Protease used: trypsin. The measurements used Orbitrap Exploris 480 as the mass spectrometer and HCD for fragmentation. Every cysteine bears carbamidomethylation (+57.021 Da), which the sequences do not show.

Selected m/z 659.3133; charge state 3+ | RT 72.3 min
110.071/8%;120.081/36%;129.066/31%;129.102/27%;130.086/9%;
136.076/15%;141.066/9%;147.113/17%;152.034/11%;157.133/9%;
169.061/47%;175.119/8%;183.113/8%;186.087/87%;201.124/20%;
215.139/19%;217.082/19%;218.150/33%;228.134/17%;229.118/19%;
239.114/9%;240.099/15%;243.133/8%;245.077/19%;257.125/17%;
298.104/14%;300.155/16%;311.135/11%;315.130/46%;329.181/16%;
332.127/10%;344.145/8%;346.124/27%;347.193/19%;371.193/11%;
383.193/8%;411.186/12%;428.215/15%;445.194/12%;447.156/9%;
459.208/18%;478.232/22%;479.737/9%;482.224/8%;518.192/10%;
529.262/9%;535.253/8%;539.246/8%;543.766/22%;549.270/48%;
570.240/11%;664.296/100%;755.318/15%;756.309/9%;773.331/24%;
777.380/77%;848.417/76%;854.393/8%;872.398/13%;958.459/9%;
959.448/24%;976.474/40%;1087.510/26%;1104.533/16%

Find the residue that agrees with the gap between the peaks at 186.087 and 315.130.
Taking the difference yields 129.043, in agreement with glutamate (E), residue mass 129.043.

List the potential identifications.
GQELTDEVQQAIDAMEAK
Conf.: 99%

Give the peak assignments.
y1	147.113
y2	218.150
y3	347.193
y4	478.232
y5	549.270
y6	664.296
y7	777.380
y8	848.417
y9	976.474
y10	1104.533
b2	186.087
b3	315.130
b4	428.215
b5	529.262
b7	773.331
b8	872.398
y1-H2O	129.102
y1-NH3	130.086
y2-NH3	201.124
y3-H2O	329.181
y9-H2O	958.459
y9-NH3	959.448
y9-H2O 2+	479.737
y10-NH3	1087.510
y10-H2O 2+	543.766
b2-NH3	169.061
b3-NH3	298.104
b4-NH3	411.186
b7-H2O	755.318
b7-NH3	756.309
b8-H2O	854.393
int(LT)	215.139
int(TD)	217.082
int(VQ)	228.134
int(EV)	229.118
int(EL)	243.133
int(DE)	245.077
int(QQ)	257.125
int(AID)	300.155
int(AME)	332.127
int(DEV)	344.145
int(TDE)	346.124
int(QEL)	371.193
int(TDEV)	445.194
int(DAME)	447.156
int(ELTD)	459.208

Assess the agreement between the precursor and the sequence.
Compared with the calculated m/z (659.3141), the error amounts to -1.2 ppm.